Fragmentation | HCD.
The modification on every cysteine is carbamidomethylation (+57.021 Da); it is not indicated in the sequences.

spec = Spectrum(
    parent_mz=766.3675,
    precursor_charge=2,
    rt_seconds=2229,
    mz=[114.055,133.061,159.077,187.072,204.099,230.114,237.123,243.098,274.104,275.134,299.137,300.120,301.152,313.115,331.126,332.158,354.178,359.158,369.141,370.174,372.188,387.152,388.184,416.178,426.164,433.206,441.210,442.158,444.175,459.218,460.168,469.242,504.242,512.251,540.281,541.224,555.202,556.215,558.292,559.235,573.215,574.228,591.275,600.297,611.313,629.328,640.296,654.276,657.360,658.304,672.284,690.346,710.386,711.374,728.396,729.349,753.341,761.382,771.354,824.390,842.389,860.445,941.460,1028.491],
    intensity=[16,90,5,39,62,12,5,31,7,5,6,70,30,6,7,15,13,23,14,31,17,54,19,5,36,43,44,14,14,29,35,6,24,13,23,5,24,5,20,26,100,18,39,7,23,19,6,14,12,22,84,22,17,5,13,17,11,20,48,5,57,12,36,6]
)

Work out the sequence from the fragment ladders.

Precursor: m/z 766.3675; charge: 2+; neutral mass: 1530.720 Da.

y ions, from the C-terminus, starting at water plus a proton (19.018):
y1 133.061: +114.043 = N
y2 204.099: +71.038 = A
y3 275.134: +71.035 = A
y4 332.158: +57.024 = G
y5 433.206: +101.048 = T
y6 504.242: +71.036 = A
y7 591.275: +87.033 = S
y8 690.346: +99.071 = V
y9 761.382: +71.036 = A
y10 860.445: +99.063 = V
Remainder from the last y ion to MH+: 671.28 = an unresolved gap

b ladder from the N-terminus, baseline proton = 1.007:
b1 114.055: +113.048 = A with the terminal +42.01
b2 243.098: +129.043 = E
b3 300.120: +57.022 = G
b4 387.152: +87.032 = S
b5 444.175: +57.023 = G
b6 573.215: +129.040 = E
b7 672.284: +99.069 = V
b8 771.354: +99.070 = V
b9 842.389: +71.035 = A
b10 941.460: +99.071 = V
b11 1028.491: +87.031 = S

The match is (+42.01)-AEGSGEVVAVSATGAAN (calculated mass 1530.716 Da).

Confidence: almost certain, 99%
Annotated peaks:
b1 114.055
y1 133.061
internal SA 159.077
y2-NH3 187.072
y2 204.099
internal ATG 230.114
b2 243.098
internal EGS 274.104
y3 275.134
b3 300.120
internal ATGA 301.152
internal EGSG 331.126
y4 332.158
a4 359.158
b4-H2O 369.141
b4 387.152
y5-NH3 416.178
b5-H2O 426.164
y5 433.206
b5 444.175
y6 504.242
b6-H2O 555.202
b6 573.215
y7 591.275
b7-H2O 654.276
b7 672.284
y8 690.346
b8-H2O 753.341
y9 761.382
b8 771.354
b9 842.389
y10 860.445
b10 941.460
b11 1028.491